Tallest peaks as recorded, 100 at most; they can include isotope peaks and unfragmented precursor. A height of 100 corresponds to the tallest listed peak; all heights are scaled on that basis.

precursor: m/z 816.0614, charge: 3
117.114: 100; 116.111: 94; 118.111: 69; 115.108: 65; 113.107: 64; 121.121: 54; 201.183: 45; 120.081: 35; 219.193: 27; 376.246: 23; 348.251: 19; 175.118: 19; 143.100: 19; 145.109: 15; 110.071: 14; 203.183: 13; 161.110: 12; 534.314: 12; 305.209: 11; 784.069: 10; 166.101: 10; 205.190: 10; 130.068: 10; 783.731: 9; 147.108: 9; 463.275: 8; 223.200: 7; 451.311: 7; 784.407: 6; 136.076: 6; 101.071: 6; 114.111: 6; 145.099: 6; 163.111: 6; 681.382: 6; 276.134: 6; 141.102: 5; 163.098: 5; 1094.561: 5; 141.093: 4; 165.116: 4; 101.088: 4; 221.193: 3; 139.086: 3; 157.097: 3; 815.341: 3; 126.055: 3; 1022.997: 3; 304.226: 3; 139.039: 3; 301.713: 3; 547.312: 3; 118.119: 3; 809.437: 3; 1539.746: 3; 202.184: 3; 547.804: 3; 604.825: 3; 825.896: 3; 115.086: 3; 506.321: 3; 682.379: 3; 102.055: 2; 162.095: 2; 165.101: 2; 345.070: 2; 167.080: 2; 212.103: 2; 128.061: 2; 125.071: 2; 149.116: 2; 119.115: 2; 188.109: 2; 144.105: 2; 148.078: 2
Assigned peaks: y1 +R = 175.118, y6^2 = 547.312, y7^2 +D = 604.825, b1 +[iTRAQ8plex]-A = 376.246, b2 +S = 463.275, b3 +A = 534.314, b4 +F = 681.382, b5 +Q = 809.437, y10-H3PO4 = 1539.746, a1 = 348.251, a3 = 506.321, immonium Q = 101.071, immonium E = 102.055, intact tag = 305.209, reporter = 113.107, reporter = 114.111, reporter = 115.108, reporter = 116.111, reporter = 117.114, reporter = 118.111, reporter = 118.119, reporter = 119.115, reporter = 121.121, b4 iso1 = 682.379
Proposed peptides:
  [iTRAQ8plex]-ASAFQFS[Phospho]DDEEEVK[iTRAQ8plex]R	99%
Monoisotopic mass: 2445.1675 Da | Precursor error: -2.1 ppm | Matched intensity: 61% | Bonds covered: 8 of 14

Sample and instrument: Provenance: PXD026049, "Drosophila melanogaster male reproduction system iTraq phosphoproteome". Derived from Drosophila melanogaster. The sample: material: male reproductive system (testis, accessory gland, ejaculatory duct, ejaculatory bulb); extract: TiO2 phosphopeptide enrichment; mixed conditions: Wolbachia wMel-infected and uninfected males, 3 replicates each. enzyme=trypsin. MS2 spectra: HCD, acquired on Q Exactive HF.